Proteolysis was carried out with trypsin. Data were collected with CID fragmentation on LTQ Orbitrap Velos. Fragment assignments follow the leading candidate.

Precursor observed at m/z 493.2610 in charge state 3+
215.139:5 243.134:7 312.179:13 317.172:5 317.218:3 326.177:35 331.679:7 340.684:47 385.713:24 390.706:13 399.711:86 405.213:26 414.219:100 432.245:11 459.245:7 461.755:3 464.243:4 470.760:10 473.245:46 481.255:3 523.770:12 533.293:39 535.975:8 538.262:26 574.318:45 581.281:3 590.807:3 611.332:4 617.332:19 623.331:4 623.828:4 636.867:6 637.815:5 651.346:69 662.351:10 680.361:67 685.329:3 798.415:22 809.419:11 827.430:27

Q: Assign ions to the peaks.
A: 317.22 is y3, 432.25 is y4, 533.29 is y5, 680.36 is y6, 340.68 is y6 2+, 827.43 is y7, 414.22 is y7 2+, 470.76 is y8 2+, 538.26 is b5, 651.35 is b6, 326.18 is b6 2+, 798.42 is b7, 399.71 is b7 2+, 473.25 is b8 2+, 523.77 is b9 2+, 581.28 is b10 2+, 662.35 is y6-H2O, 331.68 is y6-H2O 2+, 809.42 is y7-H2O, 405.21 is y7-H2O 2+, 461.76 is y8-H2O 2+, 317.17 is b6-H2O 2+, 390.71 is b7-H2O 2+, 464.24 is b8-H2O 2+, 215.14 is int. TL

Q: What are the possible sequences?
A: AHDTLLFFTDLGK (confidence 99%)

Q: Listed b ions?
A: b5, b6, b7, b8, b9 and b10.

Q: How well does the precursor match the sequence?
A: The calculated m/z is 493.2610, so the error is -0.1 ppm.

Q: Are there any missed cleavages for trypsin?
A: Missed sites: 0.